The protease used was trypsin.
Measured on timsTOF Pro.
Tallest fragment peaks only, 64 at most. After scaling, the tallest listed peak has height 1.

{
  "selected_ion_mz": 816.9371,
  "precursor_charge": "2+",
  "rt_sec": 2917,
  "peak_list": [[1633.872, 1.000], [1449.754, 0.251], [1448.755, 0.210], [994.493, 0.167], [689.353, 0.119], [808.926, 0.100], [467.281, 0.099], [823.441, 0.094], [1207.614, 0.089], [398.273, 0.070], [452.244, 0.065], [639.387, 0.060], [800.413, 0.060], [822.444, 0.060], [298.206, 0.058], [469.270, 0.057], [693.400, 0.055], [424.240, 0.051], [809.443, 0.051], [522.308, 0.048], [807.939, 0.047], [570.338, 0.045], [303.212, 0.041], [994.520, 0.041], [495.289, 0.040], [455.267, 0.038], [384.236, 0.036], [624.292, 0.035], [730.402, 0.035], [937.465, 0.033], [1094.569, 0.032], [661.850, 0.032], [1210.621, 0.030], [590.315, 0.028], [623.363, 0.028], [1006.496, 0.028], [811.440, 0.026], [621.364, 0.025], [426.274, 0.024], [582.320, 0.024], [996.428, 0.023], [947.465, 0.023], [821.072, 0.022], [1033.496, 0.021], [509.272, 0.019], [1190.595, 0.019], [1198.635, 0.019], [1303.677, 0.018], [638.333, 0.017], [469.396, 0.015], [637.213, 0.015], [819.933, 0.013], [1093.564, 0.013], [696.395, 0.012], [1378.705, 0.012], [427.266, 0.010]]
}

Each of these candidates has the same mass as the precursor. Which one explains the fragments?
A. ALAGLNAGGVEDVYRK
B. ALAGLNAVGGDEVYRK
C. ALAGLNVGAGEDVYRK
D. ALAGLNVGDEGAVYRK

Choose D, ALAGLNVGDEGAVYRK. Matched b and y ion counts: 6 for A, 6 for B, 10 for C and 13 for D.

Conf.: confident, 99%
Fragment assignments: 1449.75: y14 isotope | 1448.76: y14 | 994.49: y9 | 689.35: y13++ | 1207.61: y11 | 398.27: a5 | 639.39: b7 | 822.44: y7 | 693.40: y6 | 522.31: b6-H2O | 807.94: precursor-H2O++ | 303.21: y2 | 937.47: y8 | 811.44: b9 | 621.36: b7-H2O | 426.27: b5 | 1190.60: y11-NH3 | 1303.68: y12-NH3 | 1093.56: y10 | 696.40: b8